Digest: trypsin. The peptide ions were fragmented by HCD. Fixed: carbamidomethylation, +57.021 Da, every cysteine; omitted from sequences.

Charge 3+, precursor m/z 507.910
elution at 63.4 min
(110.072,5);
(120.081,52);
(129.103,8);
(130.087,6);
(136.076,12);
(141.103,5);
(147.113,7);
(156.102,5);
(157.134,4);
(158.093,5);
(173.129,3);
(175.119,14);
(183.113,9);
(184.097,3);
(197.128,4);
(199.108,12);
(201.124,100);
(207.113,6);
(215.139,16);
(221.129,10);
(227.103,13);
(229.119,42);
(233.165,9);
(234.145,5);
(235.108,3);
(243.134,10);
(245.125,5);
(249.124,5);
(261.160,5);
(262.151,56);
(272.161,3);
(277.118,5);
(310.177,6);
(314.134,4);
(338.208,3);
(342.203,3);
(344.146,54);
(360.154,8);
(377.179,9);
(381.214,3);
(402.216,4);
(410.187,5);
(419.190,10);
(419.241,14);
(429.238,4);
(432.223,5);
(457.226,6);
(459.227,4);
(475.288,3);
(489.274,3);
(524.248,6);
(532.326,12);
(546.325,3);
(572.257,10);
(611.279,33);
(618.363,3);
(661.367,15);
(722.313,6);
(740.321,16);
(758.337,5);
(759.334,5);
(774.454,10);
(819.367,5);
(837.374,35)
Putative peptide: DLDLDIPESFDSR
Est. probability: 0.99
Share of listed intensity explained: 69% | Bonds covered: 11 of 12 | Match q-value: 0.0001 | Neutral mass: 1520.708 Da
Peak annotations: 201.124 -> a2, 262.151 -> y2, 344.146 -> b3, 120.081 -> imm F, 229.119 -> b2, 837.374 -> y7, 611.279 -> y5, 740.321 -> y6, 175.119 -> y1, 227.103 -> int. PE, 199.108 -> int. PE-28, 572.257 -> b5, 419.190 -> y7^2, 377.179 -> y3, 360.154 -> y3-17, 457.226 -> b4, 524.248 -> y4, 722.313 -> y6-18, 207.113 -> int. SF-28, 158.093 -> y1-17, 819.367 -> y7-18, 410.187 -> y7-18^2, 245.125 -> y2-17, 314.134 -> int. PES, 429.238 -> a4, 235.108 -> int. SF, 342.203 -> int. LDL